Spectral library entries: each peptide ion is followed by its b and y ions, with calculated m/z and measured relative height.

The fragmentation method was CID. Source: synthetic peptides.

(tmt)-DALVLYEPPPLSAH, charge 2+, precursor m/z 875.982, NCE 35
314.146,2 = y3
345.197,5 = b1
416.234,4 = b2
524.283,5 = y5
529.318,10 = b3
621.336,8 = y6
628.387,19 = b4
718.388,78 = y7
741.471,24 = b5
847.431,12 = y8
904.534,20 = b6
1010.494,7 = y9
1033.577,100 = b7
1123.578,7 = y10
1130.630,8 = b8
1222.647,3 = y11
1227.682,2 = b9
1335.731,1 = y12
1406.768,1 = y13
1437.819,2 = b11
1524.851,1 = b12
1595.888,7 = b13

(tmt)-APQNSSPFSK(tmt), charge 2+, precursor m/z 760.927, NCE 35
301.207,39 = b1
376.276,13 = y1
398.260,2 = b2
463.308,14 = y2
498.272,3 = y7(2+)
526.319,6 = b3
562.301,1 = y8(2+)
610.827,45 = y9(2+)
640.362,10 = b4
707.429,74 = y4
727.394,13 = b5
794.461,21 = y5
814.426,23 = b6
881.493,17 = y6
995.536,25 = y7
1058.547,7 = b8
1123.594,2 = y8
1145.579,6 = b9
1220.647,100 = y9

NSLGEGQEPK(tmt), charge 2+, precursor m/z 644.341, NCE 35
202.082,2 = b2
315.166,7 = b3
372.188,4 = b4
376.276,6 = y1
458.750,2 = y6(2+)
473.328,100 = y2
487.261,17 = y7(2+)
501.230,9 = b5
543.803,32 = y8(2+)
558.252,3 = b6
587.319,7 = y9(2+)
602.371,27 = y3
686.310,9 = b7
730.430,6 = y4
787.451,24 = y5
815.353,38 = b8
912.406,2 = b9
916.494,4 = y6
973.515,24 = y7